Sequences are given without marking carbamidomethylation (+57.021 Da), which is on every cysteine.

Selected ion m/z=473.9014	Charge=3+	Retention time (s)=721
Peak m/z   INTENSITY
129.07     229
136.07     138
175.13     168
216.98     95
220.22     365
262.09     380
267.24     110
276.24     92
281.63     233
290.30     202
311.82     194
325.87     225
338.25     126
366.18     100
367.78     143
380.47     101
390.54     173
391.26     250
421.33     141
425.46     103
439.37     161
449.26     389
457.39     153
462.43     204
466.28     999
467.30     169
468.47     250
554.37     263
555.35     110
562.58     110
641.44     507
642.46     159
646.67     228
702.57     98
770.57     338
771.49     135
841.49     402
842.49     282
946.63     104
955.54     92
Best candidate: KAEHIAESYESR
Chance of being right: 0.99
Theoretical neutral mass: 1418.6790 Da; Matched intensity: 65%; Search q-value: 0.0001; Observed mass: 1418.682 Da; Residues the ladder does not order: A2-H4
Fragment assignments: 136.07 -> Y immonium, 175.13 -> y1, 262.09 -> y2, 290.30 -> b5 2+, 325.87 -> b6 2+, 390.54 -> b7 2+, 391.26 -> y3, 421.33 -> y7 2+, 449.26 -> b4-NH3, 466.28 -> b4, 467.30 -> b4 isotope, 554.37 -> y4, 555.35 -> y4 isotope, 641.44 -> y5, 642.46 -> y5 isotope, 646.67 -> y11 2+, 770.57 -> y6, 771.49 -> y6 isotope, 841.49 -> y7, 842.49 -> y7 isotope

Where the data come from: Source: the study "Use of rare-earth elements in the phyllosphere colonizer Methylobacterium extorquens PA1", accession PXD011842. Sample species: Methylorubrum extorquens PA1. Sample conditions: strain: PA1; material: bacterial cells. Peptides were produced with trypsin as the protease. Measured on Orbitrap Fusion (HCD). Low-resolution MS/MS; allow 0.5 m/z on fragment masses.